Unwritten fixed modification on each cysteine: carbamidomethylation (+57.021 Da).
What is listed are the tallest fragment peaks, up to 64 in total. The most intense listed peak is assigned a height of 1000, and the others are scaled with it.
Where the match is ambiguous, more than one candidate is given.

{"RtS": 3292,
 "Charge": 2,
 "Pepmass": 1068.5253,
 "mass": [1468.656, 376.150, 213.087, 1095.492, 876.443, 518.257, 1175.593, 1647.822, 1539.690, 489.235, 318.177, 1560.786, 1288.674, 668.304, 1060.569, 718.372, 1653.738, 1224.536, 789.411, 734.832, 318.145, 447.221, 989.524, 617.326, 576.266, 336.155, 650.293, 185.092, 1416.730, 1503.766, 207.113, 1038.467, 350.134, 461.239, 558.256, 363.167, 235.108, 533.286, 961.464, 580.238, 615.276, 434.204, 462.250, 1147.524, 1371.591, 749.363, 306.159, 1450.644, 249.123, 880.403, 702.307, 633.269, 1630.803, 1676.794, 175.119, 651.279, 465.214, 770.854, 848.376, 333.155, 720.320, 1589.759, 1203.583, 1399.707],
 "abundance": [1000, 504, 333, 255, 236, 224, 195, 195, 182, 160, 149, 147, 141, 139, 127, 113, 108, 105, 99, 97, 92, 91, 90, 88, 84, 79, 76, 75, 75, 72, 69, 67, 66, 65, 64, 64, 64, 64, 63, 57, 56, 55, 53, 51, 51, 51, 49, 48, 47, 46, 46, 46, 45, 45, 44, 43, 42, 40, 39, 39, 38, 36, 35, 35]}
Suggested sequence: (+26.02)-GEYLSGSQLDALSATVAEGNK (prob. 0.85); something else (prob. 0.15)
Calculated mass: 2135.0382 Da
Mass error: -1.0 ppm
Share of listed intensity explained: 52%
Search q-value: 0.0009
Organism: Synechocystis sp.
Neutral mass: 2135.036 Da
Peak identities:
b3 376.150
b2 213.087
y9 876.443
y5 518.257
y12 1175.593
y17 1647.822
b4 489.235
y3 318.177
y16 1560.786
y13 1288.674
y11 1060.569
y7 718.372
y8 789.411
y4 447.221
y10 989.524
y6 617.326
b5 576.266
a2 185.092
y14 1416.730
y15 1503.766
a4 461.239
b5-H2O 558.256
b9 961.464
b6-H2O 615.276
b11 1147.524
b7-H2O 702.307
y17-NH3 1630.803
b8 848.376
b7 720.320
y14-NH3 1399.707

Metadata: Derived from Synechocystis sp. PCC 6803 substr. GT-I. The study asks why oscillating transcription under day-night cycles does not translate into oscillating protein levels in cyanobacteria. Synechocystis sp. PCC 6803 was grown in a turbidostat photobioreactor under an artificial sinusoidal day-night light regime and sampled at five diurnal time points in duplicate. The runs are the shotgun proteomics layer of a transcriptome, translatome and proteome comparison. The sample: strain: PCC 6803 substrain GT-I; material: cells; medium: BG-11; setting: turbidostat photobioreactor, artificial day-night light regime, 7% CO2. For digestion, trypsin was used. Spectra were acquired by HCD fragmentation; the instrument was Q Exactive HF.